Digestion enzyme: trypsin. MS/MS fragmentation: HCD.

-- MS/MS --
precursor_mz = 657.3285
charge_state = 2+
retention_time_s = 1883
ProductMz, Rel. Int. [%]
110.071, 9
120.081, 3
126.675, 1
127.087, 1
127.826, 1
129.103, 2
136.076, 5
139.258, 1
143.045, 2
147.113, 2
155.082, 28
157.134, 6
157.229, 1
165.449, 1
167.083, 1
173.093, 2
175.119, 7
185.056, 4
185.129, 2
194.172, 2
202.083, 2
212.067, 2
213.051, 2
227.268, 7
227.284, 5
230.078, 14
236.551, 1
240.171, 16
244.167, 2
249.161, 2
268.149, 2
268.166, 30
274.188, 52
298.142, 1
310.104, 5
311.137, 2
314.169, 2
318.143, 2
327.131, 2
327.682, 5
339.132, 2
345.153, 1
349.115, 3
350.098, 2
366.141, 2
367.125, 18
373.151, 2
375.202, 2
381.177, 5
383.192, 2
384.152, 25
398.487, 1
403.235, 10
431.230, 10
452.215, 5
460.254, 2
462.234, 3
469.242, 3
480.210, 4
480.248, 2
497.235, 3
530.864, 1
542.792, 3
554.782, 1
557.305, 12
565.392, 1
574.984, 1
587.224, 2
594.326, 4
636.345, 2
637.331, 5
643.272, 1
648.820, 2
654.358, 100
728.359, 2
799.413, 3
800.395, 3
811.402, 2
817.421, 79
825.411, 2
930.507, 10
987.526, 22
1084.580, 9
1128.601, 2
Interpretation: DNPGIYPPADVR (firm)
Error: +1.0 ppm
Explained intensity: 79%
Backbone bonds with an ion: 9 of 11
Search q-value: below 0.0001
Peak assignments: {"int PG-CO": 127.087, "Y immonium": 136.076, "int PG": 155.082, "y1": 175.119, "a2": 202.083, "b2-H2O": 212.067, "b2-NH3": 213.051, "b2": 230.078, "int PGI": 268.166, "y2": 274.188, "b3-NH3": 310.104, "b3": 327.131, "y6++": 327.682, "b4-H2O": 366.141, "b4-NH3": 367.125, "int PPAD": 381.177, "int PADV": 383.192, "b4": 384.152, "int PGIY": 431.230, "y4": 460.254, "a5": 469.242, "b5-NH3": 480.210, "int PPADV": 480.248, "b5": 497.235, "y10++": 542.792, "y5": 557.305, "y6-H2O": 636.345, "y6-NH3": 637.331, "b6-NH3": 643.272, "parent-NH3++": 648.820, "y6": 654.358, "y7-H2O": 799.413, "y7-NH3": 800.395, "y7": 817.421, "y8": 930.507, "y9": 987.526, "y10": 1084.580}